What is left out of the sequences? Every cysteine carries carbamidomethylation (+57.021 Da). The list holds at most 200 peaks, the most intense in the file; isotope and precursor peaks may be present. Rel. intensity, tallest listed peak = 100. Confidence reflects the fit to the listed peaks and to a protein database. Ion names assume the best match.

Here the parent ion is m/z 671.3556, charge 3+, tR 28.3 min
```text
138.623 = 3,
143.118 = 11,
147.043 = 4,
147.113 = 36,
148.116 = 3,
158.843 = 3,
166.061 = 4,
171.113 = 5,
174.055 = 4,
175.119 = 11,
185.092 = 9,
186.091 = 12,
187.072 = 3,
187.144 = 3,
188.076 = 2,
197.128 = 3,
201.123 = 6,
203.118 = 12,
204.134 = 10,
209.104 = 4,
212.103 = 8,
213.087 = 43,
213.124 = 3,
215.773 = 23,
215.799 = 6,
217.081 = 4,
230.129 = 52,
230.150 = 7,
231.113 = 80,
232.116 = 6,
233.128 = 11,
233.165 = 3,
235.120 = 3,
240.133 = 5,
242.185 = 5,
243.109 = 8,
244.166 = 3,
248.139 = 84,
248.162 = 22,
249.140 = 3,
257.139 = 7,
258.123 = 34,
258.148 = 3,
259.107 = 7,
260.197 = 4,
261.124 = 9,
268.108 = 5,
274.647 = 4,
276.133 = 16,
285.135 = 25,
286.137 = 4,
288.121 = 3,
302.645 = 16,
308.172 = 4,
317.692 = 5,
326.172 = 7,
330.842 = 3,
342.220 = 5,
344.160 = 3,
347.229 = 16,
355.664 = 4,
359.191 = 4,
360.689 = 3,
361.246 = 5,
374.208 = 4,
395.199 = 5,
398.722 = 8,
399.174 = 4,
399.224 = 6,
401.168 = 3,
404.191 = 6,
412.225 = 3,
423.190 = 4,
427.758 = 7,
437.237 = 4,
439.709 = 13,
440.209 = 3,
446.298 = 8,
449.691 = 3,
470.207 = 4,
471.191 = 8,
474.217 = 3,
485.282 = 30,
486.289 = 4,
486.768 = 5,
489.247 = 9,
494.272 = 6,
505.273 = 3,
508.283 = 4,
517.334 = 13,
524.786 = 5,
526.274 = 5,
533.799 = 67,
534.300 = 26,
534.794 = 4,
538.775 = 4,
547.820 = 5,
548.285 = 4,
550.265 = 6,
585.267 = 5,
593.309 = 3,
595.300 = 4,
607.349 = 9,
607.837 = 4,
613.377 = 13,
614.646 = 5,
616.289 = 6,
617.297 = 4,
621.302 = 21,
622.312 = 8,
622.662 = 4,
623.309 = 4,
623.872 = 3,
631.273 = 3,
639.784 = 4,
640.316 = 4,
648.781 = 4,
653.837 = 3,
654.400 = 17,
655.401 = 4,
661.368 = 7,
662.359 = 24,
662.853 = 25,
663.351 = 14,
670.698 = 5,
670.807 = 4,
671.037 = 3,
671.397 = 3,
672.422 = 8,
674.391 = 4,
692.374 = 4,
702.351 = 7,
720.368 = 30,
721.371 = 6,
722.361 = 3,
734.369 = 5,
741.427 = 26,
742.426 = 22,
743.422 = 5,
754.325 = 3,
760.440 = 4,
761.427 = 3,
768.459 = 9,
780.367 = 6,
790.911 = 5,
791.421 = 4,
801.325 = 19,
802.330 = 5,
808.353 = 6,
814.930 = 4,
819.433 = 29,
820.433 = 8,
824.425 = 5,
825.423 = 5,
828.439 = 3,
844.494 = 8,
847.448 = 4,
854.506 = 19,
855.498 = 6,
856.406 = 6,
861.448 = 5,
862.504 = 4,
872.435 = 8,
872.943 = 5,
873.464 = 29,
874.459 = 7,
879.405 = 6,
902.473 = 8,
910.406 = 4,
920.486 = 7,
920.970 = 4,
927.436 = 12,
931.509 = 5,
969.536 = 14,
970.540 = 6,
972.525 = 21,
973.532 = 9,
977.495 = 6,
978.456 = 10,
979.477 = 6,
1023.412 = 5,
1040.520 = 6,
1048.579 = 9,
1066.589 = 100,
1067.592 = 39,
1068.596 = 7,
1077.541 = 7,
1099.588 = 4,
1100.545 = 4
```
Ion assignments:
175.119 y1
257.139 a2
285.135 b2
286.137 b2 isotope
355.664 b6-NH3 2+
399.174 b3
437.237 y7 2+
485.282 y4
486.289 y4 isotope
486.768 y8 2+
534.794 y9-NH3 2+
613.377 y5
640.316 b5
856.406 b7
873.464 y7
910.406 b8-NH3
927.436 b8
972.525 y8
973.532 y8 isotope
1040.520 b9
Proposed sequence: FHNQLSEAIVMEKPNVR - 90%
Modifications: none | Calculated monoisotopic mass: 2011.0309 Da | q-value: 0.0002 | Observed mass: 2011.045 Da | Order not fixed by the main ion series: F1-H2, Q4-L5, S6-E7, M11-E12, P14-V16
Probable co-eluting peptide: QFPDLSHAVVTK (2+), giving y1 147.113, y2 248.162, b2 276.133, y3 347.229, y4 446.298, y5 517.334, y7 741.427, y8 854.506, y9 969.536, y10 1066.589

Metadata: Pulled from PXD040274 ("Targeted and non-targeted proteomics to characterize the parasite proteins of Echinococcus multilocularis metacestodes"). In terms of species, the sample is from Echinococcus multilocularis. Experimental condition: material: metacestode vesicle tissue; method: nanoLC C18, Q Exactive, data-dependent label-free. Peptides were generated by digestion with trypsin. Fragmented using HCD.